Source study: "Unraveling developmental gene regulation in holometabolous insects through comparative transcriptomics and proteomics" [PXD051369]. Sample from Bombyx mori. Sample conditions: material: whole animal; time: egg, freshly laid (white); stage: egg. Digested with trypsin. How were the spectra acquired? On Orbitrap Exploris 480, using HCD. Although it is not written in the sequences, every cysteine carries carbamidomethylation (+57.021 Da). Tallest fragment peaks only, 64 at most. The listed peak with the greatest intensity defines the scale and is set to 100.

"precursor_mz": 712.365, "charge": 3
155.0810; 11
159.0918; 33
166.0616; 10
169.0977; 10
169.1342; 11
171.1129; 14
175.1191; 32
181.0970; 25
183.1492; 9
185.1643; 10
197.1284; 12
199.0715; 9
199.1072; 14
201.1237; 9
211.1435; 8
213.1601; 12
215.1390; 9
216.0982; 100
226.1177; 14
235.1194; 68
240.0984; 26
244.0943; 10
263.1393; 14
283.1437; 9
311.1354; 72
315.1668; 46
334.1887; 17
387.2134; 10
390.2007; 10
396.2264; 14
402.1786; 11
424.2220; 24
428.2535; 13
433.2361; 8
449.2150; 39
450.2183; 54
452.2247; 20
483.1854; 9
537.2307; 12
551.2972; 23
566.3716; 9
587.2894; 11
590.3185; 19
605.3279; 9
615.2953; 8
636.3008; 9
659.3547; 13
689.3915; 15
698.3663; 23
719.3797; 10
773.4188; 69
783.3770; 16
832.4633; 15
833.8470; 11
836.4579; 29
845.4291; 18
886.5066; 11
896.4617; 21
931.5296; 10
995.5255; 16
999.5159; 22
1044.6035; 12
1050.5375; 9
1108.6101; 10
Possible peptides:
* SQWLTDASVNFLPATAASQK (confidence 0.90)
Molecular formula: C95H147N25O31; Bond coverage: 5 of 19; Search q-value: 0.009; Protein match: VMP25 (101737921, H9JAP2); Protein positions: 59-78; Neutral mass: 2134.073 Da
Fragment assignments:
  159.0918 imm W
  199.0715 b2-NH3
  216.0982 b2
  315.1668 internal-ATAA
  387.2134 y8(2+)
  402.1786 b3
  605.3279 y6
  773.4188 y8
  886.5066 y9